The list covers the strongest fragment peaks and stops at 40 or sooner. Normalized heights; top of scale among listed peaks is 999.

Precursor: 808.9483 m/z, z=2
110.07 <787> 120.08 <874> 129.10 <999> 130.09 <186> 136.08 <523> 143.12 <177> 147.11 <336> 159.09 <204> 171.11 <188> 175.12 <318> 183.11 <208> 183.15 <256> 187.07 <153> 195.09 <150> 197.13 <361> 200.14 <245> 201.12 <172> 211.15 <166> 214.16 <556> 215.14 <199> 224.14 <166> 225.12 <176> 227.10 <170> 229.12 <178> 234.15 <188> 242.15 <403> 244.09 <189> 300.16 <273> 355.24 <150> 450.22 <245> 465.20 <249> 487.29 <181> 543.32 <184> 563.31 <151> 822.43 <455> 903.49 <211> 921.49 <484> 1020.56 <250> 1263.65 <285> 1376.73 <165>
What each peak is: 129.10 [y1-H2O]; 130.09 [y1-NH3]; 136.08 [imm Y]; 143.12 [a2]; 147.11 [y1]; 171.11 [b2]; 543.32 [y5]
Proposed peptides:
  GLLGELTLNYPAEVK, probability 0.60

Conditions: Enzyme used for proteolysis: trypsin. Fragmentation used: HCD.